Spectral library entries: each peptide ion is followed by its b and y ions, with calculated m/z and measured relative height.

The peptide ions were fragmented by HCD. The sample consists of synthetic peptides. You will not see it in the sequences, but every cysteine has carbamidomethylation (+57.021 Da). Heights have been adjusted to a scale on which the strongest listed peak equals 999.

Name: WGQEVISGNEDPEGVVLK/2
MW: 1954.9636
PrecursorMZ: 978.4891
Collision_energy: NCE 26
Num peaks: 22
147.11 60 y1
260.20 100 y2
359.27 220 y3
372.17 160 b3
501.21 240 b4
515.36 90 y5
600.28 340 b5
713.36 220 b6
728.39 60 y14²⁺
741.45 629 y7
800.39 80 b7
856.48 100 y8
856.94 60 y16²⁺
985.52 60 y9
1099.56 120 y10
1156.58 450 y11
1215.53 110 b11
1243.62 999 y12
1356.70 769 y13
1455.77 230 y14
1584.81 100 y15
1597.71 30 b15

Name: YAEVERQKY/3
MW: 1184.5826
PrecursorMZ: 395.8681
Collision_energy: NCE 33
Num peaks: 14
182.08 519 y1
235.11 180 b2
310.18 180 y2
362.19 80 y5²⁺
364.15 30 b3
411.73 340 y6²⁺
438.23 30 y3
476.25 320 y7²⁺
502.76 60 b8²⁺
511.77 350 y8²⁺
594.34 300 y4
723.38 839 y5
822.45 999 y6
951.49 140 y7

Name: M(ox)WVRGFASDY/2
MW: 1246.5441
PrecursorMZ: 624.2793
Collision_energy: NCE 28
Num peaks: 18
182.08 999 y1
297.11 490 y2
334.12 230 b2
384.14 210 y3
397.19 120 b6²⁺
432.71 320 b7²⁺
433.19 170 b3
455.18 210 y4
476.23 150 b8²⁺
533.74 739 b9²⁺
646.31 110 b5
659.27 80 y6
793.38 320 b6
815.37 210 y7
864.42 689 b7
914.44 280 y8
951.45 579 b8
1066.48 779 b9

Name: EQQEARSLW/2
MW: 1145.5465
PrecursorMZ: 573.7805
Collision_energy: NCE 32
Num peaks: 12
205.10 609 y1
258.11 220 b2
318.18 40 y2
386.17 30 b3
445.23 50 y7²⁺
561.31 190 y4
632.35 569 y5
742.35 30 b6
761.39 669 y6
829.38 60 b7
889.45 999 y7
942.46 170 b8